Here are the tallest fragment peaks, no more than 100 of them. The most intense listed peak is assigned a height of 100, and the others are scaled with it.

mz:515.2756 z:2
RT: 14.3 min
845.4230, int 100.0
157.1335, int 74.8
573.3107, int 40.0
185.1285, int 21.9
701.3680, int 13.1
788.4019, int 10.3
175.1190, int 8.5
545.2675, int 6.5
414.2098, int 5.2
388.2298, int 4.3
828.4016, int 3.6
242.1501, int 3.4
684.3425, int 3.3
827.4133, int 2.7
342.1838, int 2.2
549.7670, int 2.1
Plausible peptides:
1) AIGSQGQNVR (prob. 99%)
Chemical formula: C41H72N16O15
Calculated monoisotopic mass: 1028.5363 Da
Precursor mass error: +0.3 ppm
Share of listed intensity explained: 96%
Bond coverage: 6 of 9
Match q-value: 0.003
Precursor neutral mass: 1028.537 Da
Order not fixed by the main ion series: A1-I2, G6-Q7, N8-V9
Labelled peaks: 157.1335 [a2]; 175.1190 [y1]; 185.1285 [b2]; 242.1501 [b3]; 388.2298 [y3]; 414.2098 [y8-H2O^2]; 573.3107 [y5]; 684.3425 [y6-NH3]; 701.3680 [y6]; 788.4019 [y7]; 827.4133 [y8-H2O]; 828.4016 [y8-NH3]; 845.4230 [y8]

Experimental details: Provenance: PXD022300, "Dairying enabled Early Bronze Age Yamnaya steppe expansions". Ancient dental calculus from individuals of the western Eurasian steppe, from the Eneolithic to the Late Bronze Age, was analysed by shotgun palaeoproteomics. The aim was to detect dietary milk proteins and their animal source, and to test whether dairying began at the start of the Early Bronze Age. Each run is one individual's calculus extract. Recorded for this sample: organism: Homo sapiens; material: dental calculus (ancient). Digestion was done with trypsin. The mass spectrometer was Q Exactive HF.